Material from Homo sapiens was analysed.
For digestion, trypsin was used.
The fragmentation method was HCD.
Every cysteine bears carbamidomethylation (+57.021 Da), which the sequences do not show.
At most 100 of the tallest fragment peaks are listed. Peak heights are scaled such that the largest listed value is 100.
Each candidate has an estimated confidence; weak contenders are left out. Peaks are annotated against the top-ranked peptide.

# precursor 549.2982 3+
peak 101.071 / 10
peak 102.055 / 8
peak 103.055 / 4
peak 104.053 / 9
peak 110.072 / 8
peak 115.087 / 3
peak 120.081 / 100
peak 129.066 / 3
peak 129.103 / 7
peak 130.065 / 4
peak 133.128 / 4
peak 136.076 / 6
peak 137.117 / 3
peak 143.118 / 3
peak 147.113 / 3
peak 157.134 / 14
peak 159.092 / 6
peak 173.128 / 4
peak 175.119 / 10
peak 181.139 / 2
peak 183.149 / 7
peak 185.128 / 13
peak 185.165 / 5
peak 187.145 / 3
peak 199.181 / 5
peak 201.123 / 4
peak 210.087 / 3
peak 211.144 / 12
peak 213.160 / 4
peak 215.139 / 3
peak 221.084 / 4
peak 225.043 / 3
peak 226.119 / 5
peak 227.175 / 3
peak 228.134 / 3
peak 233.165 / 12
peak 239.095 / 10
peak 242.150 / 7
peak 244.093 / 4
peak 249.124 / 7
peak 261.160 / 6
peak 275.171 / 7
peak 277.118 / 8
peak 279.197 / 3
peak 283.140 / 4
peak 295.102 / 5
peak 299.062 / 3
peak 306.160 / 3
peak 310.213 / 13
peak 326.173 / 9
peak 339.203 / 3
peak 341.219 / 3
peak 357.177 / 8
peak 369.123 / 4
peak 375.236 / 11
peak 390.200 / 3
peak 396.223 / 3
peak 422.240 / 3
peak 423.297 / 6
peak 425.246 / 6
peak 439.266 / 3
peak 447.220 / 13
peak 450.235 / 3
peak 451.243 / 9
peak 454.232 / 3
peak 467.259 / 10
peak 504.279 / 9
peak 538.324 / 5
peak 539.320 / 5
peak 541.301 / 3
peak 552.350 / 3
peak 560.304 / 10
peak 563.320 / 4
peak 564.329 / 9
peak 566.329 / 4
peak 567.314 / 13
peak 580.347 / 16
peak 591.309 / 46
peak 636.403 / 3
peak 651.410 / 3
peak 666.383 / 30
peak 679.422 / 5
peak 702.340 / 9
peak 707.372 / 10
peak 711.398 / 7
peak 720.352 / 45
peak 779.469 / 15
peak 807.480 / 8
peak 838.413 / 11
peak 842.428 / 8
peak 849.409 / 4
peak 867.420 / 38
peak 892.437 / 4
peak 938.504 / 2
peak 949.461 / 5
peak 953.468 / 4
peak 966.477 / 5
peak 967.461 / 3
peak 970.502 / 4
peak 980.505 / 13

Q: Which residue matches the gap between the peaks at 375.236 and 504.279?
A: The gap is 129.043, which matches glutamate (E), residue mass 129.043.

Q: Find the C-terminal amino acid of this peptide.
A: Arginine (R)

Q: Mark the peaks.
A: 175.119 y1 +R, 375.236 y3 +SL, 504.279 y4 +E, 591.309 y5 +S, 720.352 y6 +E, 867.420 y7 +F, 980.505 y8 +L, 242.150 b2 +LQ, 357.177 b3 +D, 454.232 b4 +P, 567.314 b5 +L, 666.383 b6 +V, 779.469 b7 +L, 702.340 y6-H2O, 849.409 y7-H2O, 539.320 a5, 173.128 internal-SL-CO, 183.149 internal-PL-CO, 185.165 internal-LV-CO, 201.123 internal-SL, 211.144 internal-PL, 213.160 internal-LV, 233.165 internal-LF-CO, 244.093 internal-QD, 249.124 internal-FE-CO, 261.160 internal-LF, 277.118 internal-FE, 310.213 internal-PLV, 326.173 internal-DPL, 390.200 internal-LFE, 423.297 internal-PLVL, 101.071 imm. Q, 102.055 imm. E, 120.081 imm. F

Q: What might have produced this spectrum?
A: LQDPLVLFESESLR, 0.99